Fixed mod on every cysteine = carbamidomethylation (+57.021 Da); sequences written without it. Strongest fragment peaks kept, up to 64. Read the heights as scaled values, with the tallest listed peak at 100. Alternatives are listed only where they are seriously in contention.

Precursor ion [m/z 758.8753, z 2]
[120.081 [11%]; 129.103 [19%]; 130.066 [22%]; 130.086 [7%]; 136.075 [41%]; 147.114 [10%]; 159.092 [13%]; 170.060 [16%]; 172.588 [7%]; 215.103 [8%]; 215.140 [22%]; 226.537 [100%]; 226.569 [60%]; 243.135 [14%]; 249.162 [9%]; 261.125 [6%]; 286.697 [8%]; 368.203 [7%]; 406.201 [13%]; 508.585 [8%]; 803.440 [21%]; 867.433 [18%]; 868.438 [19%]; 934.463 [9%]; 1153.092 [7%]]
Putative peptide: EIYLMPFM(+15.99)ISEK (0.85)
Modifications: oxidation on M8
Formula: C70H109N13O20S2
Error: +0.5 ppm
Intensity explained: 36%
Bond coverage: 4 of 11
Interpreted peaks:
y1 +K	147.11
y7	867.43
b2 +EI	243.14
b3 +Y	406.20
y1-H2O	129.10
y1-NH3	130.09
a2	215.14
immonium F	120.08
immonium Y	136.08
y7 13C	868.44

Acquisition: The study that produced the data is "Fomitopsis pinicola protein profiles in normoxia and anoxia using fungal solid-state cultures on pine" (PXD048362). Species of origin: Fomitopsis pinicola. Digestion was done with trypsin. MS instrument: Orbitrap Exploris 480.